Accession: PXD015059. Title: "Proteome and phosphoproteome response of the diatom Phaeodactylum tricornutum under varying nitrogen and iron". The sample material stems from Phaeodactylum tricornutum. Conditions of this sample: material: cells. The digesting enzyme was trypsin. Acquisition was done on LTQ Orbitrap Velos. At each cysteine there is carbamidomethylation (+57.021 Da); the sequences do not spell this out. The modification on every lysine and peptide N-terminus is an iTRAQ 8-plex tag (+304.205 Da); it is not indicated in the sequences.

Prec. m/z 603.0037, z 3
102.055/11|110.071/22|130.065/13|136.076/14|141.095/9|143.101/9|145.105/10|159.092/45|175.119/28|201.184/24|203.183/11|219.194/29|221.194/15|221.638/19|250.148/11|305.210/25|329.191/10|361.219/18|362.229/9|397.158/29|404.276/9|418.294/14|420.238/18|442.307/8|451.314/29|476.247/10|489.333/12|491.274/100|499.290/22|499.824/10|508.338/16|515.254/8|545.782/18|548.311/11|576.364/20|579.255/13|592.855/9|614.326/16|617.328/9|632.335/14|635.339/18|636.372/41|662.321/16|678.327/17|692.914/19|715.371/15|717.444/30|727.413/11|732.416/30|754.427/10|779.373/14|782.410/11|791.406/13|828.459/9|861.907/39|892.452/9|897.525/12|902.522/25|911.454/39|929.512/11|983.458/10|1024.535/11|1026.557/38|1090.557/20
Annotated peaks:
  175.119 y1+
  632.335 y5+
  779.373 y6+
  892.452 y7+
  1090.557 y9+
  545.782 y9++
  420.238 b1+
  491.274 b2+
  717.444 b4+
  614.326 y5-H2O+
  715.371 y6-CH4SO+
  828.459 y7-CH4SO+
  1026.557 y9-CH4SO+
  897.525 b6-H2O+
  576.364 a3+
  102.055 immonium E
  305.210 cleaved tag
Possible peptides:
  DAILPTLM[Oxidation]QTVER (prob. 99%)
Monoisotopic mass: 1805.9864 Da | Share of listed intensity explained: 33% | Backbone bonds with an ion: 7 of 12 | Protein match: formate--tetrahydrofolate ligase (FTHFS, B7G9X0) | Position in protein: 347-359 | Observed mass: 1805.989 Da | Order taken from the database: P5-T6, Q9-E12